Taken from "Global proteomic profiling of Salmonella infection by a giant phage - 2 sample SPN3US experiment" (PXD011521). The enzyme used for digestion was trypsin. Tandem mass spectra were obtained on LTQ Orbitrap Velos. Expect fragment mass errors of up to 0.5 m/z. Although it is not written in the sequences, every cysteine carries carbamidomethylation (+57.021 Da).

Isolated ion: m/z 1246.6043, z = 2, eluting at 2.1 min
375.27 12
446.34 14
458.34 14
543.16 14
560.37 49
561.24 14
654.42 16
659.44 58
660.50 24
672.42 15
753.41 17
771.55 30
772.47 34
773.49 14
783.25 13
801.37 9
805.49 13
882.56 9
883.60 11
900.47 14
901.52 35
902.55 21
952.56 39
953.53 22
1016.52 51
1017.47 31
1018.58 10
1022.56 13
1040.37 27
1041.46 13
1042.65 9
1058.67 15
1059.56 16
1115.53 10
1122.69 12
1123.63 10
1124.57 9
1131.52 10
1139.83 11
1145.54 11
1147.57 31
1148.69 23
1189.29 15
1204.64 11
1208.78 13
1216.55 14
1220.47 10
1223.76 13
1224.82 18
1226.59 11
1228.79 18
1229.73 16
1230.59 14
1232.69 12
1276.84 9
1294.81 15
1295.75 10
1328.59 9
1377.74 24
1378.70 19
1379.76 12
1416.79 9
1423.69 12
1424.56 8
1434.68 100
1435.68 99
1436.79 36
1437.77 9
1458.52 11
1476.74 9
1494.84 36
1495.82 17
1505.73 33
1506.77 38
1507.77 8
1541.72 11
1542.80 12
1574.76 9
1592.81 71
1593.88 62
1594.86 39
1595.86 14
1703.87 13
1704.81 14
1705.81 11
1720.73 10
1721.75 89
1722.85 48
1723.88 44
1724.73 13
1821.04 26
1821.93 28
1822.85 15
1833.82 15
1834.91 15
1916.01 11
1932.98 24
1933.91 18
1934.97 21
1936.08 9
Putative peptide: VDVGSTLVESAGETMDEIVNAVTR [confident]
Monoisotopic mass: 2491.2112 Da; Share of listed intensity explained: 57%; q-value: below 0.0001; Precursor neutral mass: 2491.194 Da; Order not fixed by the main ion series: V1-D2, V3-S5, T6-L7, E13-T14, V22-R24
Assignments: y13 (1434.68), y13 iso1 (1435.68), y16 (1721.75), y15 (1592.81), y15 iso1 (1593.88), y6 (659.44), y9 (1016.52), y5 (560.37), y16 iso1 (1722.85), y14 iso1 (1506.77), y8 (901.52), y7 (772.47), y14 (1505.73), y10 (1147.57), y9 iso1 (1017.47), b8 (771.55), y6 iso1 (660.50), y12 (1377.74), b19 (1932.98), y10 iso1 (1148.69), y8 iso1 (902.55), y12 iso1 (1378.70), b8-H2O or y14++ (753.41), b7-H2O (654.42), b18 iso1 (1834.91), b7 (672.42), b11 (1058.67), b18 (1833.82), b9 (900.47), b5 (458.34), y5 iso1 (561.24), y7 iso1 (773.49), y4 (446.34), y3 (375.27), y22++ (1139.83), b13-H2O (1226.59), b12 (1115.53), b17 (1720.73), b9-H2O (882.56), b15 (1476.74), y15-H2O (1574.76)